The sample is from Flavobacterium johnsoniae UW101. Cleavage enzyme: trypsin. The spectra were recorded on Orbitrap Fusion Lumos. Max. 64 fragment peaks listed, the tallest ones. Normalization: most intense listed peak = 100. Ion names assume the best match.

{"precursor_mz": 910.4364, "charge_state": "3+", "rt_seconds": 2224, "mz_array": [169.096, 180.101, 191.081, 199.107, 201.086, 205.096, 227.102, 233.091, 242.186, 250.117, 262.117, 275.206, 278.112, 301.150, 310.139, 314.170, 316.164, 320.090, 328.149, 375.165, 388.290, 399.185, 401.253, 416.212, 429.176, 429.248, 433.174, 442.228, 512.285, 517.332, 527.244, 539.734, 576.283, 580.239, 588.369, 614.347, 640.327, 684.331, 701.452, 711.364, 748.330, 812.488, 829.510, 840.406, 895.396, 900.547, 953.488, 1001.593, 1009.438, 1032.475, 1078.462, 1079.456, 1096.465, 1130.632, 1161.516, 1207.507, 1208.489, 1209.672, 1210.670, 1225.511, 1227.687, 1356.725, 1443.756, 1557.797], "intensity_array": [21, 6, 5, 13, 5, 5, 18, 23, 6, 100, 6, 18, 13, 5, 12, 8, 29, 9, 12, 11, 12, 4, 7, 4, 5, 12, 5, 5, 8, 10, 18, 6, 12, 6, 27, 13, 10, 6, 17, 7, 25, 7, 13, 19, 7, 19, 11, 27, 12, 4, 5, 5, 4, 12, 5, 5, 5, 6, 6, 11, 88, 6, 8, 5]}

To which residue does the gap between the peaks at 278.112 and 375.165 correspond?
The gap amounts to 97.053; the matching residue is proline (P) at residue mass 97.053.

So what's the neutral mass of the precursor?
The m/z less the proton mass (1.00728), all multiplied by 3, is 2728.287 Da.

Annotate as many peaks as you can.
275.206 [y2]; 388.290 [y3]; 517.332 [y4]; 588.369 [y5]; 701.452 [y6]; 829.510 [y7]; 900.547 [y8]; 1001.593 [y9]; 1130.632 [y10]; 1227.687 [y11]; 614.347 [y11(2+)]; 1356.725 [y12]; 1443.756 [y13]; 1557.797 [y14]; 278.112 [b2]; 375.165 [b3]; 812.488 [y7-NH3]; 1209.672 [y11-H2O]; 1210.670 [y11-NH3]; 429.176 [b4-NH3]; 250.117 [a2]; 169.096 [internal PA]; 199.107 [internal EP-CO]; 201.086 [internal AE]; 227.102 [internal EP]; 242.186 [internal IK]; 262.117 [internal FN]; 301.150 [internal TAQ]; 310.139 [internal PET-H2O]; 314.170 [internal IAE]; 316.164 [internal PAF]; 320.090 [internal M[+15.9949]GD]; 328.149 [internal PET]; 399.185 [internal PETA]; 429.248 [internal PAFL]; 433.174 [internal LM[+15.9949]GD]; 442.228 [internal QIAE]; 527.244 [internal PETAQ]; 576.283 [internal PAFLM[+15.9949]]; 640.327 [internal PETAQI]

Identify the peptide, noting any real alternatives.
NYPAFLM[+15.9949]GDFNSEPETAQIAEIKK (99%)

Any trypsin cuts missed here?
No cut occurred after K23, so the count is 1.

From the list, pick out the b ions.
b2 and b3.

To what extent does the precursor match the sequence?
We calculate m/z 910.4424, so the error is -6.6 ppm.